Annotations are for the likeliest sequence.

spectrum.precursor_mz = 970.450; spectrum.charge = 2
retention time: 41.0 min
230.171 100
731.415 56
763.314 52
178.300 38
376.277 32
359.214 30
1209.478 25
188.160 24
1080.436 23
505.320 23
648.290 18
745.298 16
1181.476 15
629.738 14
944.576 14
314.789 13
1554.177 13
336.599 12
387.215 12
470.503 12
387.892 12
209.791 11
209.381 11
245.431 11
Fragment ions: [(230.171, "tag ion"), (731.415, "y4+"), (763.314, "b4+"), (376.277, "y1+"), (359.214, "b1+"), (1209.478, "b8+"), (1080.436, "b7+"), (505.320, "y2+"), (648.290, "b3+"), (745.298, "b4-H2O+")]
Matches:
1. (tmt)-EC(cam)EDTSEEPEEK(tmt) (prob. 99%)
Modified residues: a TMT 6/10/11-plex tag on the N-terminus, carbamidomethylation on C2 and a TMT 6/10/11-plex tag on K12
Chemical formula: C73[13C]8H128N16[15N]2O34S
Bond coverage: 7 of 11
Source protein: Large neutral amino acids transporter small subunit 4 (Slc43a2, Q8CGA3)
Residues: 391-402
Neutral mass: 1938.885 Da
Order taken from the database: C2-E3, T5-E7, P9-E10

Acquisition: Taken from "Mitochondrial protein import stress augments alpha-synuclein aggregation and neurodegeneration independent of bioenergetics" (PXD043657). The sample under study is from Mus musculus. Conditions of this sample: material: spinal cord, Triton X-100 insoluble fraction; extract: 0.5% Triton X-100 insoluble fraction. Enzyme: trypsin. Data were collected on Orbitrap Fusion Lumos.